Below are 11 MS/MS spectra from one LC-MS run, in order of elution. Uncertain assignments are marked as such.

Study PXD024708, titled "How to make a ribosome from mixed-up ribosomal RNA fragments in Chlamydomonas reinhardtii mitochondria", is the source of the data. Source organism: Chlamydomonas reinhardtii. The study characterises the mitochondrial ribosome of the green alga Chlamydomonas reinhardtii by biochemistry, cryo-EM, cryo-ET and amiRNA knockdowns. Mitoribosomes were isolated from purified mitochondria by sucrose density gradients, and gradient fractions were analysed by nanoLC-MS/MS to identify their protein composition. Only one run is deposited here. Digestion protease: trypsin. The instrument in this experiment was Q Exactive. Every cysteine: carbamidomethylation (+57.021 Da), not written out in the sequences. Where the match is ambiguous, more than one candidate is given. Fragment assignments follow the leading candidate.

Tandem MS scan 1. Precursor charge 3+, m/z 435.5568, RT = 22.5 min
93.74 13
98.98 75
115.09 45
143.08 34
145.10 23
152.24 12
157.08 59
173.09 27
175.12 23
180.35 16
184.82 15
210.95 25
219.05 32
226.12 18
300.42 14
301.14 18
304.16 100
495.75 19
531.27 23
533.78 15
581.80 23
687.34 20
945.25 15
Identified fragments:
115.09	a2
143.08	b2
145.10	AT-28 internal
173.09	AT internal
175.12	y1
226.12	b3-18
304.16	y2
495.75	y9(2+)
531.27	y10(2+)
581.80	y11(2+)
Possible peptides:
* AATATAGVSRDER - probable

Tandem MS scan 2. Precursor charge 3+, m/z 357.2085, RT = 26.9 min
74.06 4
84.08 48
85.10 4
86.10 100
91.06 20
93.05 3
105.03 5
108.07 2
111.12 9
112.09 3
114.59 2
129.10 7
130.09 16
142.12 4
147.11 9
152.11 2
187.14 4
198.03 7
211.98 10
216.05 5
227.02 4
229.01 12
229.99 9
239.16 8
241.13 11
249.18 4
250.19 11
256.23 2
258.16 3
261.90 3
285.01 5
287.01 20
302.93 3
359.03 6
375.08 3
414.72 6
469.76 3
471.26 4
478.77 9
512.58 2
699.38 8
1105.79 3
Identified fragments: -
Possible peptides: unassigned

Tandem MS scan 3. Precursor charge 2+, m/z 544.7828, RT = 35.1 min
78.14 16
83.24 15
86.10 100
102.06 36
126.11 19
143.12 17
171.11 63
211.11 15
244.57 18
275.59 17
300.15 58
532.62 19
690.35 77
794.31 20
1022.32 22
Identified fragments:
86.10	L/I immonium
102.06	E immonium
143.12	a2
171.11	b2
300.15	b3
690.35	y8
Possible peptides:
* LGEVGPSGTSGK - likely

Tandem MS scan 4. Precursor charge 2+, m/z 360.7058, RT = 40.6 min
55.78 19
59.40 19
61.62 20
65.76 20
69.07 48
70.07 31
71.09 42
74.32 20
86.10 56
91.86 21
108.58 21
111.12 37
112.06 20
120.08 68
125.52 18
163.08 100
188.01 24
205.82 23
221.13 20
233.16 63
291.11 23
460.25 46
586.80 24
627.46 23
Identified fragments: -
Possible peptides: no peptide assigned

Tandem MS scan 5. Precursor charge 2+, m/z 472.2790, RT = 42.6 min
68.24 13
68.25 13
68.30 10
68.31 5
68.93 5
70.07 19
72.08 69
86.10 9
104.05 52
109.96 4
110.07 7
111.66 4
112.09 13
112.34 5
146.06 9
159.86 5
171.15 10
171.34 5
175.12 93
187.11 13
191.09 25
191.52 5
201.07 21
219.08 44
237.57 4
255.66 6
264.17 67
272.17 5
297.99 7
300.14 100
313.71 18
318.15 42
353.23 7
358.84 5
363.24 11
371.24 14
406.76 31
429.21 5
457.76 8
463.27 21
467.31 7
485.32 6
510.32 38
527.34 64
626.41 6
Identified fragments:
70.07	P immonium
72.08	V immonium
104.05	M immonium
112.09	R-17 immonium
175.12	y1
187.11	SV internal
191.09	a2
201.07	b2-18
219.08	b2
255.66	y4-17(2+)
264.17	y4(2+)
300.14	b3-18
313.71	y5(2+)
318.15	b3
353.23	PVR internal
363.24	y6(2+)
406.76	y7(2+)
463.27	precursor-18(2+)
510.32	y4-17
527.34	y4
626.41	y5
Possible peptides:
* MSVVPVRR - likely

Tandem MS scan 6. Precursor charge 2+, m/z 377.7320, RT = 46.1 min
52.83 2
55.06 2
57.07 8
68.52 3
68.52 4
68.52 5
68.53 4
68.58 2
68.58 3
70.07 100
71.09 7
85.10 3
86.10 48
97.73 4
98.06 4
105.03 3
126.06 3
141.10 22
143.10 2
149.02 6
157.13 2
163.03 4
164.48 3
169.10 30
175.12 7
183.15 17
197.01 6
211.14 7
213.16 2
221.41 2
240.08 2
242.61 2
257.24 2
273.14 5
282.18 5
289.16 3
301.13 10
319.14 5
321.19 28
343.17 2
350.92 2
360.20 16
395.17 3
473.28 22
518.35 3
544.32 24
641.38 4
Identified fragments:
70.07	P immonium
86.10	L/I immonium
141.10	PA-28 internal
169.10	PA internal
175.12	y1
183.15	a2
211.14	b2
282.18	b3
289.16	y2
321.19	y6(2+)
343.17	y3-17
360.20	y3
473.28	y4
544.32	y5
641.38	y6
Possible peptides:
* LPAIANR - probable

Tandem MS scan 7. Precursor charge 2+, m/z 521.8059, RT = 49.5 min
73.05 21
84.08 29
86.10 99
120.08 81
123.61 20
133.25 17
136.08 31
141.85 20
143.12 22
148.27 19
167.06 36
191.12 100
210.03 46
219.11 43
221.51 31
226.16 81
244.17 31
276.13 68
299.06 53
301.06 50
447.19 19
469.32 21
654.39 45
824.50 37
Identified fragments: -
Possible peptides: no reliable match

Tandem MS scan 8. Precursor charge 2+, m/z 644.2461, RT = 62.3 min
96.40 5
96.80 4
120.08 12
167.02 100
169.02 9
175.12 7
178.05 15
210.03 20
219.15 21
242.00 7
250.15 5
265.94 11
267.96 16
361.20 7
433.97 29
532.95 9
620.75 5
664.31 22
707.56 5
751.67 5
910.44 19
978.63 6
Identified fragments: -
Possible peptides: unassigned

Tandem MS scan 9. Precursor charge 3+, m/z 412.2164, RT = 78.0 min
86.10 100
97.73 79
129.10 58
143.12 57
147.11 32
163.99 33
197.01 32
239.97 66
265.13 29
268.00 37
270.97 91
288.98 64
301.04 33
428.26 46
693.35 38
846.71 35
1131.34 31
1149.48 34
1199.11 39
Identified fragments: -
Possible peptides: no reliable match

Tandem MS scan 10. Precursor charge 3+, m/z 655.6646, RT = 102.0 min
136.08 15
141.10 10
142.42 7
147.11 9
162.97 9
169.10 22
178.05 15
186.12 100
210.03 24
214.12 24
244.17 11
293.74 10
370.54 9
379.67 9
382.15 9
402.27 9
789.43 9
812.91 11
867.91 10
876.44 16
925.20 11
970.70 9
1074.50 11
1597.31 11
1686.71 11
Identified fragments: -
Possible peptides: no peptide assigned

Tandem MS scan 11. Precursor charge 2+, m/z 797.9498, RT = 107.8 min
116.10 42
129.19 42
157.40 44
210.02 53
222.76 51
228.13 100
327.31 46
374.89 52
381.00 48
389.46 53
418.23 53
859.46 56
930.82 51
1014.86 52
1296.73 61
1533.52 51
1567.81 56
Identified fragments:
228.13	b2
859.46	y8
1296.73	y13
Possible peptides:
* VQAPGVAITDVVQAAR - possible